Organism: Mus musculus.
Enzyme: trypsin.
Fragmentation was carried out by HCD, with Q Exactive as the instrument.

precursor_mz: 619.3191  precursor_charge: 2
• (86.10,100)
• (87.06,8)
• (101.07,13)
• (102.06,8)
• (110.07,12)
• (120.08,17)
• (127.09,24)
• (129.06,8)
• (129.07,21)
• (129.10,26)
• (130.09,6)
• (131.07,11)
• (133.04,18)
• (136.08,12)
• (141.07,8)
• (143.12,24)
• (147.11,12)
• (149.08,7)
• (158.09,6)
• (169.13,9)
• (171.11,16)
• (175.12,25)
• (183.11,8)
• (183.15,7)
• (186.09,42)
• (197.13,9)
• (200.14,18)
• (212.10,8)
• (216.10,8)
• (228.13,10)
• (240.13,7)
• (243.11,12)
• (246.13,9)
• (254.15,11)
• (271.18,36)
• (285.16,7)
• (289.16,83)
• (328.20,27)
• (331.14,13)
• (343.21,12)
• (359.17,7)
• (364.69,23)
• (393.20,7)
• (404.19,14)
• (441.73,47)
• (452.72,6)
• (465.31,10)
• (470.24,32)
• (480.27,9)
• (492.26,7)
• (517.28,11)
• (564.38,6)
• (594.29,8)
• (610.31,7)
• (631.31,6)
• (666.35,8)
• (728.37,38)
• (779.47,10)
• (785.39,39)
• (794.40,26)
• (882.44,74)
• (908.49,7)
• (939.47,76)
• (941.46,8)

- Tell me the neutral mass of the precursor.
  It comes to 1236.624 Da, via (m/z − 1.00728) × 2.

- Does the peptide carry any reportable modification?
  No modification to report.

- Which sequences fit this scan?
  AGGLGPGPNLDNR
Conf.: 99%

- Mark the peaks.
  86.10 L/I immonium, 289.16 y2, 939.47 y9, 882.44 y8, 441.73 y8^2, 186.09 b3, 785.39 y7, 728.37 y6, 470.24 y9^2, 175.12 y1, 143.12 int. GL-CO, 364.69 y6^2, 129.07 b2, 200.14 int. NL-CO, 171.11 int. GL, 404.19 y3, 101.07 a2, 517.28 y4, 228.13 int. NL, 594.29 int. PGPNLD, 87.06 N immonium, 212.10 int. PN, 492.26 b7-H2O, 610.31 p-H2O^2, 393.20 y7^2, 285.16 int. GGLG, 631.31 y5, 158.09 a3

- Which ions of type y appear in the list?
  y1, y2, y3, y4, y5, y6, y7, y8 and y9.

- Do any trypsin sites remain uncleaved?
  It has none.